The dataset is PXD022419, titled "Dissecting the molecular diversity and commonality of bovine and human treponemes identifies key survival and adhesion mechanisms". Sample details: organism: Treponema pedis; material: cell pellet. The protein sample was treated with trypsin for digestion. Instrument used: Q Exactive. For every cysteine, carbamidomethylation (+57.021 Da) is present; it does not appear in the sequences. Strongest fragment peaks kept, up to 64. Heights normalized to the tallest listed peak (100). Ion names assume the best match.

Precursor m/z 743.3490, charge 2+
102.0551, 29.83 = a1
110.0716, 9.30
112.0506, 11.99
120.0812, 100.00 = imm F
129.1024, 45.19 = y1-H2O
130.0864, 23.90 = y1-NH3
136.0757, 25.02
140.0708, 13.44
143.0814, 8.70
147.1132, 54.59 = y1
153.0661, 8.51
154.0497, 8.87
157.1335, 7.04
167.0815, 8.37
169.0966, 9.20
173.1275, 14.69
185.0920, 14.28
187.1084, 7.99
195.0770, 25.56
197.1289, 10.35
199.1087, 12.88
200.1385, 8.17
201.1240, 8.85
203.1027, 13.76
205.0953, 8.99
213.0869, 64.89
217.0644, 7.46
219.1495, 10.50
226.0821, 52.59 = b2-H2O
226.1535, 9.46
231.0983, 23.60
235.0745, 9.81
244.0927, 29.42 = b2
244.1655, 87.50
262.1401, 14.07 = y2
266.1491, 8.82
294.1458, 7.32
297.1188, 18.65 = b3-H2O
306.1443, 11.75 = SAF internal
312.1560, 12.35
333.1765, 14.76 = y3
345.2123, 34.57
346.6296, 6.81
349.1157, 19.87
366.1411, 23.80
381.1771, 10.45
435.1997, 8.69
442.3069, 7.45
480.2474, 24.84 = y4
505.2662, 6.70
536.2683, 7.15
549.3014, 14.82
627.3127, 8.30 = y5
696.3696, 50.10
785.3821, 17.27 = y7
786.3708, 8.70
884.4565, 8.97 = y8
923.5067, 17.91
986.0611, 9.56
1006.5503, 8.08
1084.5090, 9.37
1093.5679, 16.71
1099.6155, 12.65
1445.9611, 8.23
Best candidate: ENASAEVSAFFADK (firm, 99%)
Modifications: none
Matched intensity: 37%
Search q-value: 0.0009
Protein: MFS transporter (TPE_1091, S5ZLZ5)
Neutral mass: 1484.683 Da
Residues whose order the peaks leave open: E1-N2, A3-E6, S8-A9